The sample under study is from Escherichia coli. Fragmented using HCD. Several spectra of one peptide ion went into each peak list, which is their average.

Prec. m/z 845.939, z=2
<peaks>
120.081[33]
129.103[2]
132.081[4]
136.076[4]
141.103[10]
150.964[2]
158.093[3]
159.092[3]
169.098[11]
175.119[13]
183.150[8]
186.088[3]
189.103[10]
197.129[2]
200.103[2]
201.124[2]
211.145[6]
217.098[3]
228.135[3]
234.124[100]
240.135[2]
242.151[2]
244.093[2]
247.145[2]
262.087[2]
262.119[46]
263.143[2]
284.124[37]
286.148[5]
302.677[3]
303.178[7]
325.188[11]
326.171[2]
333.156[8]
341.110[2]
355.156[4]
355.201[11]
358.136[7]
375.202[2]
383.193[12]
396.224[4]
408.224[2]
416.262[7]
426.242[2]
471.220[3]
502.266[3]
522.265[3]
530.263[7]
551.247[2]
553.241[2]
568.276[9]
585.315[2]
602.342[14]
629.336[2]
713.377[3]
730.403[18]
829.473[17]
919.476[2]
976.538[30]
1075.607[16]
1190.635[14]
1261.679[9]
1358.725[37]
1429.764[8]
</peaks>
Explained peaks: 175.12 = y1 +R; 303.18 = y2 +Q; 416.26 = y3 +L; 602.34 = y4 +W; 730.40 = y5 +Q; 829.47 = y6 +V; 976.54 = y7 +F; 1075.61 = y8 +V; 1190.64 = y9 +D; 1261.68 = y10 +A; 1358.73 = y11 +P; 1429.76 = y12 +A; 262.12 = b2 +(cam)-GF; 333.16 = b3 +A; 158.09 = y1-NH3; 286.15 = y2-NH3; 585.32 = y4-NH3; 713.38 = y5-NH3; 234.12 = a2; 141.10 = int AP-CO; 169.10 = int AP; 228.14 = int VQ; 240.14 = int APA; 242.15 = int LQ; 247.15 = int VF; 284.12 = int PAD; 355.16 = int APAD; 375.20 = int FVQ; 383.19 = int PADV; 530.26 = int PADVF; 629.34 = int PADVFV; 120.08 = immonium F; 159.09 = immonium W
Peptide: (cam)-GFAPADVFVQWLQR (0.99)
Theoretical neutral mass: 1689.8627 Da
Matched intensity: 80%
Backbone bonds with an ion: 12 of 13
Residues the ladder does not order: G1-F2